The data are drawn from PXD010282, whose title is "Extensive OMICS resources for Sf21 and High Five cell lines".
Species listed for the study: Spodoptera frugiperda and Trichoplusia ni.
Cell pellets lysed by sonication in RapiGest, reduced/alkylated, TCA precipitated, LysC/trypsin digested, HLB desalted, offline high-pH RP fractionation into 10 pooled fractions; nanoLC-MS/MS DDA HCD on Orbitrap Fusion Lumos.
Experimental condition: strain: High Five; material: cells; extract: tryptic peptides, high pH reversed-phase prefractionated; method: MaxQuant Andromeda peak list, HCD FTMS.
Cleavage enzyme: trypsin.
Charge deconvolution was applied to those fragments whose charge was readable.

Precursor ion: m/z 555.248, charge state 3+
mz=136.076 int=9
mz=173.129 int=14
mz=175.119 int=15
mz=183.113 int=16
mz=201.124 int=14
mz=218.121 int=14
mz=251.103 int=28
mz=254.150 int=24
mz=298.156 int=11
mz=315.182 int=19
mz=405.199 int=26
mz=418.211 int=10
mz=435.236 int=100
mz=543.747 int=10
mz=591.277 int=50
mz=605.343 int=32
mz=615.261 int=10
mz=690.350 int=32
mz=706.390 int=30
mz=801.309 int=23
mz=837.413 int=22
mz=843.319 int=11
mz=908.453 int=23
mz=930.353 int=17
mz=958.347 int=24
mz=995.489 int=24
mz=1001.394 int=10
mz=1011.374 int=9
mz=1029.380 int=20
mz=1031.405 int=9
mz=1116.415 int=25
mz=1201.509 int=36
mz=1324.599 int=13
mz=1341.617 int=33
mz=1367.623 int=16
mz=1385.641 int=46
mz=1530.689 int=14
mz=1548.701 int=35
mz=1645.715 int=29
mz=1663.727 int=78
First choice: DYGVLNEETGIPYR with a calcium ion in place of two protons (+37.947 Da) (unlocalised) - very likely, 90%
Protein match: thioredoxin-dependent peroxiredoxin (LOC113493007, A0A7E5VE60)
Location: 181-194
Organism: Trichoplusia ni
Observed mass: 1662.722 Da
Matched peaks: y_3+ 435.236, precursor+ 1663.727, y_12+ 1385.641, y_13+ 1548.701, y_5+ 605.343, y_6+ 706.390, a_2+ 251.103, b_10+ 1116.415, b_8+ 958.347, a_8+ 930.353, y_12-H2O+ 1367.623, y_1+ 175.119, y_3++ 218.121, y_13-H2O+ 1530.689, imm Y 136.076